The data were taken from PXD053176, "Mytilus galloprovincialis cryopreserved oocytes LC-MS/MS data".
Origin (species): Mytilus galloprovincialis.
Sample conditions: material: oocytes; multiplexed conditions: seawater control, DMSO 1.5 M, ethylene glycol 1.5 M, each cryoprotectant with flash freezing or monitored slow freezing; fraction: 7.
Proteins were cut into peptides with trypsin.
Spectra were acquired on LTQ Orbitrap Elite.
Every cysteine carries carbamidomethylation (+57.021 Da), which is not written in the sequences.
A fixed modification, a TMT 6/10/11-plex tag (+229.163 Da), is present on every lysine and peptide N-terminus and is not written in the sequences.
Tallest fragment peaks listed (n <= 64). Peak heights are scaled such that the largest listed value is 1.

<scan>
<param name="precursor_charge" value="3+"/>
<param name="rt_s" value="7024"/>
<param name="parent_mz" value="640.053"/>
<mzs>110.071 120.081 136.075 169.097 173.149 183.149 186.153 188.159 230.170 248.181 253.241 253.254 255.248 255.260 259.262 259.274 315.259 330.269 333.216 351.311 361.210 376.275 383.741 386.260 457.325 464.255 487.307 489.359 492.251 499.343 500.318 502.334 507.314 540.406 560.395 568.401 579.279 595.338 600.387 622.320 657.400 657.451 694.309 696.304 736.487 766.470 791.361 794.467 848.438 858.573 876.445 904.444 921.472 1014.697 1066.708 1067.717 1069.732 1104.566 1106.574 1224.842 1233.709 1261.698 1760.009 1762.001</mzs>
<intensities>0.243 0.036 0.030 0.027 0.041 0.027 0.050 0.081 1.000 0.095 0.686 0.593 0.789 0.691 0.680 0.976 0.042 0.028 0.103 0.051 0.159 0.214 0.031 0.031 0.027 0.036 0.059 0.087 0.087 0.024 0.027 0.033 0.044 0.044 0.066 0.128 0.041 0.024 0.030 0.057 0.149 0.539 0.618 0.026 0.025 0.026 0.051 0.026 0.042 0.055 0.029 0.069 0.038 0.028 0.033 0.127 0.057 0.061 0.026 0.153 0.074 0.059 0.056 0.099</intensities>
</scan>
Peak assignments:
m/z 376.275: y1
m/z 489.359: y2
m/z 560.395: y3
m/z 657.451: y4
m/z 1014.697: y5
m/z 1224.842: y7
m/z 361.210: b1
m/z 492.251: b2
m/z 579.279: b3
m/z 694.309: b4
m/z 791.361: b5
m/z 904.444: b6
m/z 1261.698: b7
m/z 499.343: y5-NH3²⁺
m/z 333.216: a1
m/z 464.255: a2
m/z 876.445: a6
m/z 1233.709: a7
m/z 568.401: int(PLK)
m/z 736.487: int(PLKPA)
m/z 230.170: intact tag
Peptide: MMSDPLKPALK
Posterior probability: 0.99
Mods: only the fixed ones
Calculated monoisotopic mass: 1917.1400 Da
Intensity explained: 36%
Cleavages seen: 10 of 10
Organism: Mytilus galloprovincialis
Precursor neutral mass: 1917.137 Da
Order not shown by the fragments: none